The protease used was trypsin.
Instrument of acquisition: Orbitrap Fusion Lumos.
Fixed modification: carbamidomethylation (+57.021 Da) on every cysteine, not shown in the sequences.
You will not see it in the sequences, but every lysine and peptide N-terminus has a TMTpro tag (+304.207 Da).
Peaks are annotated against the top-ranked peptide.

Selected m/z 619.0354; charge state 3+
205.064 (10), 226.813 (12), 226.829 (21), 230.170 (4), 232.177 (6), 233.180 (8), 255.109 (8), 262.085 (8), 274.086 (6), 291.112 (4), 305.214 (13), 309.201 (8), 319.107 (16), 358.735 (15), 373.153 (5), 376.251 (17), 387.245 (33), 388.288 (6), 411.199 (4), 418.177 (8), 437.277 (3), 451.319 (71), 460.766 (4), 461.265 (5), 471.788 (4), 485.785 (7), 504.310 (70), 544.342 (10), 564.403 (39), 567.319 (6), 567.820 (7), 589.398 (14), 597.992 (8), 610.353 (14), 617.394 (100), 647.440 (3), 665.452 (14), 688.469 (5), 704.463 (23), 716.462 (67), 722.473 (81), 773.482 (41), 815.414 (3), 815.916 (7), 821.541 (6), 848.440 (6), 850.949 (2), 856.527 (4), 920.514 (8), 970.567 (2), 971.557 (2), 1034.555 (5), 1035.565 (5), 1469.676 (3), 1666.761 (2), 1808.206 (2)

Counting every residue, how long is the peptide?
Length: 12 residues.

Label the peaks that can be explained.
int. GM(ox) (205.064) | int. M(ox)N (262.085) | whole tag (305.214) | int. GM(ox)N (319.107) | b(1) (376.251) | int. VGM(ox)N (418.177) | y(1) (451.319) | b(2) (504.310) | y(2) (564.403) | a(3) (589.398) | b(3) (617.394) | y(3)-18 (647.440) | y(3) (665.452) | a(4) (688.469) | y(4)-18 (704.463) | b(4) (716.462) | y(4) (722.473) | b(5) (773.482) | y(5) (821.541) | b(6) (920.514) | b(7)-64 (970.567) | b(7) (1034.555) | b(7) isotope (1035.565)

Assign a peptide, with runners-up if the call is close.
  AQIVGM(ox)NVGTLK (confidence 0.99)